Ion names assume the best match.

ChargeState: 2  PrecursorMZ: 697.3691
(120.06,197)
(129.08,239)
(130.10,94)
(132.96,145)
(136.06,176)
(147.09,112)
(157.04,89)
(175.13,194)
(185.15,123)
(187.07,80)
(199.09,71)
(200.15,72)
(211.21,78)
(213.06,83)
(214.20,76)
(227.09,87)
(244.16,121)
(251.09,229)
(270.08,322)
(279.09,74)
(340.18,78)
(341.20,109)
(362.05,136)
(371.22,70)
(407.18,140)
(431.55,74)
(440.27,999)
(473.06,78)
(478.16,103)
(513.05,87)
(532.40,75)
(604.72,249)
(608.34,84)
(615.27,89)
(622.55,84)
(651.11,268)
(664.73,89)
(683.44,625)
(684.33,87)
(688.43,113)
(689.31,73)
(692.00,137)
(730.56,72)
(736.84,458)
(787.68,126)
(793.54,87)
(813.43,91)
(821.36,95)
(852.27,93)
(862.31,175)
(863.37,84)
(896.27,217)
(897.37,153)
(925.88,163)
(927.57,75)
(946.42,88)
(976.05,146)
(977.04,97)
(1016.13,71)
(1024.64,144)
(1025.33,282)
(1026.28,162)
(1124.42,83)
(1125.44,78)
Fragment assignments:
147.09: y1 +K
362.05: y3 +TN
896.27: y8
1025.33: y9 +E
513.05: y9²⁺
1124.42: y10 +V
157.04: b2 +VG
270.08: b3 +L
821.36: y7-H2O
341.20: a4
129.08: a2 or y1-H2O
688.43: parent-H2O²⁺
136.06: Y immonium
897.37: y8 13C
1026.28: y9 13C
Interpretation: VGLVEGSYNITNK
Confidence: 99%
Modified residues: none; Calculated monoisotopic mass: 1392.7249 Da; Precursor mass error: -0.9 ppm; Matched intensity: 25%; From protein: Translation initiation factor eIF2B subunit beta (eIF2Bbeta, O76863); Location: 18-30; Species: Drosophila melanogaster; Measured neutral mass: 1392.724 Da; Order not fixed by the main ion series: V1-G2, G6-I10, T11-N12

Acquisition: Species listed for the study: Drosophila melanogaster and Homo sapiens. Proteolytic enzyme: trypsin. Analysis was carried out on Orbitrap Fusion. Fragment m/z values are accurate only to about 0.5.